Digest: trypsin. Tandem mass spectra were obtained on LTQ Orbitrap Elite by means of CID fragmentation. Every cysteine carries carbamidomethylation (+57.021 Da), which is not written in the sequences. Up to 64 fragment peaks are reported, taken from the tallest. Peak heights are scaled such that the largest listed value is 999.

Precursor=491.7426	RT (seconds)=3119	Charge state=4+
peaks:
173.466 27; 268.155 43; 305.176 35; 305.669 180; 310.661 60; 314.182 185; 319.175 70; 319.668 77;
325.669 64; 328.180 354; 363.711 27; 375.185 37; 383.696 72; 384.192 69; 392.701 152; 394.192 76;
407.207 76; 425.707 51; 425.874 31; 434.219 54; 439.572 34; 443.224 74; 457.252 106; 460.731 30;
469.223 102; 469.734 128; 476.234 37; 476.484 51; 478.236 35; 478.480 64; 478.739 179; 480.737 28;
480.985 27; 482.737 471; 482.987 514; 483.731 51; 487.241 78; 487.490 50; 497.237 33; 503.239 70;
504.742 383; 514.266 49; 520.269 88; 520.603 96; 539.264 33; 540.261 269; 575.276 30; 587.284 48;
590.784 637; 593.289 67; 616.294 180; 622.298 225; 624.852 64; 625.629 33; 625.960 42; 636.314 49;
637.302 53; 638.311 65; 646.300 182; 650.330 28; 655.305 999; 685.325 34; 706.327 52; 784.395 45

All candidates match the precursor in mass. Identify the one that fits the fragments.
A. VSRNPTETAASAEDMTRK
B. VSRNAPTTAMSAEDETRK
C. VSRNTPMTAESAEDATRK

A

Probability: 0.99
Annotation: 268.155: y4++, 319.175: b6-H2O++, 319.668: b6-NH3++, 325.669: y5++, 328.180: b6++, 383.696: b7-H2O++, 384.192: b7-NH3++, 392.701: b7++, 394.192: y11+++, 425.707: y7++, 434.219: b8-H2O++, 443.224: b8++, 457.252: b4, 469.223: y8++, 469.734: b9-H2O++, 478.739: b9++, 487.241: p-H2O++++, 487.490: p-NH3++++, 503.239: y14+++, 504.742: y9++, 514.266: b10++, 540.261: y10++, 590.784: y11++, 622.298: y17+++, 646.300: y12-H2O++, 650.330: y5, 655.305: y12++, 706.327: b14-H2O++, 784.395: b7